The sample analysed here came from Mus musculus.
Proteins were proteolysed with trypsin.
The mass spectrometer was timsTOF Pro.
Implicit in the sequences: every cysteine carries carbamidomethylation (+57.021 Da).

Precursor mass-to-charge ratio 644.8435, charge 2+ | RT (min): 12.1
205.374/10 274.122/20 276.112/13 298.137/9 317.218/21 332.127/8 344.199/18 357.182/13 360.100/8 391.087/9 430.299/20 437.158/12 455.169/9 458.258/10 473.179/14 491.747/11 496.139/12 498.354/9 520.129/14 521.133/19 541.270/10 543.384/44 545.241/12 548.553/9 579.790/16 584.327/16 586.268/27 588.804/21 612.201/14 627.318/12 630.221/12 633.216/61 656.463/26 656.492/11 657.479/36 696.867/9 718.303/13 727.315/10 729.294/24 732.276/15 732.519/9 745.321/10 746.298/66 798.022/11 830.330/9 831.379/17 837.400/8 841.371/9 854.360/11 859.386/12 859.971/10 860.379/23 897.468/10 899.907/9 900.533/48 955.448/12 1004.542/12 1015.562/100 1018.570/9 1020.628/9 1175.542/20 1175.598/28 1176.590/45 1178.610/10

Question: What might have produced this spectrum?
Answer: LDELDCLIKGI
Reliability: firm

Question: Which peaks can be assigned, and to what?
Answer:
- y3, 317.218
- y4, 430.299
- y5, 543.384
- y10-17(2+), 579.790
- b5, 586.268
- a6, 718.303
- b6, 746.298
- b7-18, 841.371
- b7, 859.386
- y10, 1175.598

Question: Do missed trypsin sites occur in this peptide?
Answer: The chain stayed uncut after K9, which makes 1.

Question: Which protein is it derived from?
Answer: Pantothenate kinase 2, mitochondrial (Pank2, Q7M753), residues 222 to 232.

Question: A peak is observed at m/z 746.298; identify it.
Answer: m/z 746.298 is b6: the first 6 residues (LDELDC), charge 1+.